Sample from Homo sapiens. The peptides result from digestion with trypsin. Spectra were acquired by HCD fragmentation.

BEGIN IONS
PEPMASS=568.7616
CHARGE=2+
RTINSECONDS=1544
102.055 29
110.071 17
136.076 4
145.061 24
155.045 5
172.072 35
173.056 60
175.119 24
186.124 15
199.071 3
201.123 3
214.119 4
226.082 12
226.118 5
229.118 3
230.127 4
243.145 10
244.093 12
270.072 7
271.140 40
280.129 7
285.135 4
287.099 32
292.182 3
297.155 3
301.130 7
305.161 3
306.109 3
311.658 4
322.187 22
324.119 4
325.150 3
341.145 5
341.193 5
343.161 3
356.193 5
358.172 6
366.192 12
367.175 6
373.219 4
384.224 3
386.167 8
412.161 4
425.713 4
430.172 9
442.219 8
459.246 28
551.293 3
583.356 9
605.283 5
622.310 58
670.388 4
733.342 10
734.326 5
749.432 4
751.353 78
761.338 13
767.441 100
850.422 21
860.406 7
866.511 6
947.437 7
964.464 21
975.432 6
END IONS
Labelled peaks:
175.119 y1 +R
322.187 y2 +F
459.246 y3 +H
622.310 y4 +Y
311.658 y4++
751.353 y5 +E
850.422 y6 +V
425.713 y6++
964.464 y7 +N
173.056 b1 +[Carbamyl]-E
287.099 b2 +N
386.167 b3 +V
305.161 y2-NH3
442.219 y3-NH3
605.283 y4-NH3
733.342 y5-H2O
734.326 y5-NH3
367.175 y5-H2O++
947.437 y7-NH3
270.072 b2-NH3
145.061 a1
358.172 a3
186.124 internal NV-CO
201.123 internal VE-CO
214.119 internal NV
229.118 internal VE
285.135 internal HF
301.130 internal YH
325.150 internal NVE-H2O
343.161 internal NVE
412.161 internal EYH-H2O
430.172 internal EYH
102.055 immonium E
110.071 immonium H
136.076 immonium Y
Rank 1: [Carbamyl]-ENVEYHFR 0.99
Formula: C50H69N15O16 | Precursor error: +3.5 ppm | Matched intensity: 62% | Observed mass: 1135.509 Da